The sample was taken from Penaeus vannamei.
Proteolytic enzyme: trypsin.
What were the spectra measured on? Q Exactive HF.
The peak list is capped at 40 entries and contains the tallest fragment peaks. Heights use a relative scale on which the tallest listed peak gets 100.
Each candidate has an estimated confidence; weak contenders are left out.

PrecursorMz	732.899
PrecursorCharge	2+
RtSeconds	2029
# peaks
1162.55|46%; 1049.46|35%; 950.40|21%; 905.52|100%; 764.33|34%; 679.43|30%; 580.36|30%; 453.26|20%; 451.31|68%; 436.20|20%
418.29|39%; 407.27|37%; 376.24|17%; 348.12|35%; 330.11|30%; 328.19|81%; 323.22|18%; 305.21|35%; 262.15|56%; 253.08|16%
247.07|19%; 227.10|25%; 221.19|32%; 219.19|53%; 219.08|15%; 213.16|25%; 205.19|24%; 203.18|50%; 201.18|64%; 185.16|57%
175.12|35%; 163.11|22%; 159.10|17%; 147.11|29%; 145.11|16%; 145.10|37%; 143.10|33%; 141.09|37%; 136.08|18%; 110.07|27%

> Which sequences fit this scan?
LVDMTPEVEK[iTRAQ8plex] - 99%

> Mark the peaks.
mz,ion
451.31,y1
580.36,y2
679.43,y3
905.52,y5
453.26,y5^2+
213.16,b2
328.19,b3
185.16,a2
330.11,int DMT-H2O
348.12,int DMT

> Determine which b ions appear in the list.
b2 and b3.

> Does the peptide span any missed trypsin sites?
Missed sites: 0.

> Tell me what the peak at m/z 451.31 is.
m/z 451.31, ion y1, the last residue (K), charge 1+.